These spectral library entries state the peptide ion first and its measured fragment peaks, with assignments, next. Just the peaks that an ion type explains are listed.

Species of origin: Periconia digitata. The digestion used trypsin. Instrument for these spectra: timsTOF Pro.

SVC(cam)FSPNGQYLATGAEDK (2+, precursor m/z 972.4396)
1943.865,100 [p] 1757.787,18 [y16] 1363.653,8 [y13] 581.232,7 [b5] 563.223,6 [b5-H2O] 620.281,3 [y6] 804.396,3 [y8] 691.320,3 [y7] 977.405,3 [b9] 967.477,3 [y9]
1450.692,3 [y14] 799.366,3 [y15(2+)] 1253.552,2 [b11] 519.232,2 [y5] 347.134,2 [b3] 494.210,2 [b4] 1324.596,1 [b12]
Confidence: 99%

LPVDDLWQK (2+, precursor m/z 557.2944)
1000.505,100 [y8] 1113.580,34 [p] 903.450,27 [y7] 804.381,23 [y6] 574.329,3 [y4] 726.334,3 [internal-PVDDLW] 461.246,3 [y3] 689.352,3 [y5] 653.348,2 [b6] 967.475,2 [b8]
787.356,1 [y6-NH3]
Confidence: 99%